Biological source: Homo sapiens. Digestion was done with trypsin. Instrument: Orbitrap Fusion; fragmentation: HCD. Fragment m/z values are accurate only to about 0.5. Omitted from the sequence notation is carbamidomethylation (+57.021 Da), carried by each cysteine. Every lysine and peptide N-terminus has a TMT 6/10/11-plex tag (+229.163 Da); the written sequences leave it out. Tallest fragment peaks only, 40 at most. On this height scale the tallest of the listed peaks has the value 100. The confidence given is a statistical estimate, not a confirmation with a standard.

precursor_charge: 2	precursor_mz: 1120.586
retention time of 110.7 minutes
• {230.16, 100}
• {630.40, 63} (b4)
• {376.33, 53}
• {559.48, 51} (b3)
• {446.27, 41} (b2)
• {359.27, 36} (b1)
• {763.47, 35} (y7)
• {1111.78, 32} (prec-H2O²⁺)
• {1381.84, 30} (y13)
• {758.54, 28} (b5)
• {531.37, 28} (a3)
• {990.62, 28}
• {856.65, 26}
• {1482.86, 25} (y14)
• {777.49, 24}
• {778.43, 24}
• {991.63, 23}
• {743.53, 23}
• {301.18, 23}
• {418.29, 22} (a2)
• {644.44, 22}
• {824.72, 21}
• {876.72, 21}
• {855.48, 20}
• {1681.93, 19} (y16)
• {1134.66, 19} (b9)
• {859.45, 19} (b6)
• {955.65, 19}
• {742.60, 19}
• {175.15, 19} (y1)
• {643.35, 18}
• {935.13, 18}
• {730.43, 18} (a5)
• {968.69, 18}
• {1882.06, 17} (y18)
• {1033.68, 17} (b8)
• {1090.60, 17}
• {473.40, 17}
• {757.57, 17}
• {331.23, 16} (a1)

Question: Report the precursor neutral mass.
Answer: 2239.157 Da, found by subtracting 1.00728 from the m/z and multiplying the difference by 2.

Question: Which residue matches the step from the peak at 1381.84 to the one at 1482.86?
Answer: The spacing comes out at 101.02. That corresponds to threonine (T), residue mass 101.05.

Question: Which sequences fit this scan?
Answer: ESLAQTSSTITESLMGISR
Match confidence: confident

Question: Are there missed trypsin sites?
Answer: None.

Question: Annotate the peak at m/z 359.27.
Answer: The annotation at m/z 359.27 is b1, which stands for the first residue (E), charge 1+.

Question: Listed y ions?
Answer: y1, y7, y13, y14, y16 and y18.

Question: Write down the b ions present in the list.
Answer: b1, b2, b3, b4, b5, b6, b8 and b9.